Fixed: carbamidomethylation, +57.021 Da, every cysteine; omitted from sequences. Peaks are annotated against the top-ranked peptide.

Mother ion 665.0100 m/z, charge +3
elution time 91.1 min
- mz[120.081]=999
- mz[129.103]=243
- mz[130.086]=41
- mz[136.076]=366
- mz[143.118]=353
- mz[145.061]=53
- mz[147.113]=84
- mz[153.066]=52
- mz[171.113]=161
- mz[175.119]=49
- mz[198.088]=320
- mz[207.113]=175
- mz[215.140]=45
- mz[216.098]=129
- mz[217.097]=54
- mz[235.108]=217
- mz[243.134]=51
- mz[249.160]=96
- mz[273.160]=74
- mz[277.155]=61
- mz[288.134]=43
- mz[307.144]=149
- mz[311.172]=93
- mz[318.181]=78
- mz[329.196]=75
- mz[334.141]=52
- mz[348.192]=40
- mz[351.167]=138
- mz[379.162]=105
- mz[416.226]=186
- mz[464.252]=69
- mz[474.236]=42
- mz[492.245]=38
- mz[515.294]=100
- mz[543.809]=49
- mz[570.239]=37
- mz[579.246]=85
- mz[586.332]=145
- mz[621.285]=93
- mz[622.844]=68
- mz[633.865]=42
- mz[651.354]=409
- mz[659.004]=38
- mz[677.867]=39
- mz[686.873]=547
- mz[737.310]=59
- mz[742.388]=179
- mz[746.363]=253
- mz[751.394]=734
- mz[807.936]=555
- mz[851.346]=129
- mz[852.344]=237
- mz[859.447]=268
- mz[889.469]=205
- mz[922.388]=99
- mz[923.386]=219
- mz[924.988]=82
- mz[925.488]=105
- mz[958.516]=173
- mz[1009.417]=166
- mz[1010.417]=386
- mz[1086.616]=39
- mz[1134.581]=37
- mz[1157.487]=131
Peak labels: 175.119 y1, 329.196 y3, 416.226 y4, 515.294 y5, 586.332 y6, 746.363 y7, 859.447 y8, 958.516 y9, 1086.616 y10, 543.809 y10++, 622.844 y12++, 651.354 y13++, 686.873 y14++, 751.394 y15++, 807.936 y16++, 889.469 y17++, 924.988 y18++, 145.061 b2, 216.098 b3, 379.162 b4, 492.245 b5, 621.285 b6, 1134.581 b12, 677.867 y14-H2O++, 742.388 y15-H2O++, 198.088 b3-H2O, 474.236 b5-H2O, 351.167 a4, 464.252 a5, 659.004 prec-H2O+++, 143.118 AV-CO internal, 171.113 AV internal, 207.113 AY-CO internal, 215.140 LE-CO internal, 235.108 AY internal, 243.134 LE internal, 249.160 YL-CO internal, 277.155 YL internal, 348.192 AYL internal, 136.076 imm Y, 925.488 y18++ isotope
Best candidate: GSAYLEAGGTKVLCAVSGPR
Certainty: 99%
PTMs: only the fixed ones | Monoisotopic mass: 1992.0099 Da | Error: -0.8 ppm | Source protein: Exosome complex component MTR3 (EXOSC6, Q5RKV6) | Residues: 51-70 | Measured neutral mass: 1992.008 Da | Order not shown by the fragments: G1-S2, G9-T10, G18-P19

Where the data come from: Species: Homo sapiens. The study develops serial RNA interactome capture (serIC), repeated oligo-dT purification of UV-crosslinked poly(A) RNA-protein complexes, and applies it to nuclei of proliferating K562 cells to define the nuclear RNA-binding proteome. UV-crosslinked samples are compared with non-crosslinked controls across several replicate experiments. Whole proteomes of nuclear and cytoplasmic fractions are also measured for protein abundance. The proteins underwent trypsin digestion. Fragmentation used: HCD.